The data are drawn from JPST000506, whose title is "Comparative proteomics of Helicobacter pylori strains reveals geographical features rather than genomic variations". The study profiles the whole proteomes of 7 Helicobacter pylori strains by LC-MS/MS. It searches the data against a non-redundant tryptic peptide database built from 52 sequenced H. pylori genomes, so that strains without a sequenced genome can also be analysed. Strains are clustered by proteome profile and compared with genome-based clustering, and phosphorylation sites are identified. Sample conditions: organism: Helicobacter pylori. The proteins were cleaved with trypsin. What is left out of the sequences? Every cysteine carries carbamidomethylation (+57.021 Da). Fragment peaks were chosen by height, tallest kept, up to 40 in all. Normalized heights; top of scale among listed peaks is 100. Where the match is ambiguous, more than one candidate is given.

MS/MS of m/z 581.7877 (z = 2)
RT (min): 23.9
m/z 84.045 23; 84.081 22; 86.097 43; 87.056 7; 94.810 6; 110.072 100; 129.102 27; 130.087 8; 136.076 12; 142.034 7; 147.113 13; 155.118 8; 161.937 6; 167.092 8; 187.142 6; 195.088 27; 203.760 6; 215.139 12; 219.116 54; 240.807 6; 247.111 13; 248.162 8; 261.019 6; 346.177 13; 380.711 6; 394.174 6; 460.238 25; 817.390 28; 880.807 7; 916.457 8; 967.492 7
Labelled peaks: imm(E-H2O) 84.045 | imm(K-NH3) 84.081 | imm(L/I) 86.097 | y1-H2O 129.102 | y1-NH3 130.087 | y1 147.113 | a2 219.116 | b2 247.111 | y2 248.162 | b3 346.177 | y4 460.238 | y7 817.390 | y8 916.457
Proposed peptide: M[Oxidation]VVIEDPDTK [firm]
Elemental formula: C49H83N11O19S
Calculated monoisotopic mass: 1161.5587 Da
Bond coverage: 5 of 9
Precursor neutral mass: 1161.561 Da